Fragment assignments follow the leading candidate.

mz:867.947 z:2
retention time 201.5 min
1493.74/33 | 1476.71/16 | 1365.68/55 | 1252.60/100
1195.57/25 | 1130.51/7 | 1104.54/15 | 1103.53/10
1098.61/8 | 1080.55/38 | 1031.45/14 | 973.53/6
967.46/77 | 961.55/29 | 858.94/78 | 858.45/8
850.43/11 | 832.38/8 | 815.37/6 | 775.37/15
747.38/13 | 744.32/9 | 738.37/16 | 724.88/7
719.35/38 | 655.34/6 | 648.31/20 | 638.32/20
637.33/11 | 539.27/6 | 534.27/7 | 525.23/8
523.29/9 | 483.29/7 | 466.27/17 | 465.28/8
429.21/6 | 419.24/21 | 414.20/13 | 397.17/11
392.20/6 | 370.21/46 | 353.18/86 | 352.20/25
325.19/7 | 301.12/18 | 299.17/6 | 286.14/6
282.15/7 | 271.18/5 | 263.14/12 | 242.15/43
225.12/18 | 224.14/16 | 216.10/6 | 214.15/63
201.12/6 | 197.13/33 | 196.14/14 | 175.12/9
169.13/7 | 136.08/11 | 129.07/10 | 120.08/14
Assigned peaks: {"y2 +PF": 263.14, "y3 +R": 419.24, "y4 +D": 534.27, "y5 +N": 648.31, "y6 +A": 719.35, "y8 +TF": 967.46, "y9 +I": 1080.55, "y10 +D": 1195.57, "y11 +G": 1252.60, "y12 +L": 1365.68, "y13 +Q": 1493.74, "y13++": 747.38, "b2 +QI": 242.15, "b3 +Q": 370.21, "b4 +L": 483.29, "b6 +GD": 655.34, "y13-NH3": 1476.71, "y13-H2O++": 738.37, "b2-H2O": 224.14, "b2-NH3": 225.12, "b3-H2O": 352.20, "b3-NH3": 353.18, "b4-H2O": 465.28, "b4-NH3": 466.27, "b5-NH3": 523.29, "b6-H2O": 637.33, "b6-NH3": 638.32, "a2": 214.15, "precursor-H2O++": 858.94, "LGD internal": 286.14, "QLG internal": 299.17, "QLGD internal": 414.20, "Imm-F": 120.08}
Candidate sequences: {"QIQLGDITFANDRPF": "99%"}
PTMs: none; Theoretical neutral mass: 1733.8737 Da; Matched intensity: 75%; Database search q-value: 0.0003; Neutral mass: 1733.879 Da; Cleavage: one end was not made by the enzyme

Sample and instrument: Sample details: organism: Synechococcus; treatment: cyanophage infection. Cleaved with trypsin. Precursors were fragmented using HCD; instrument: Q Exactive.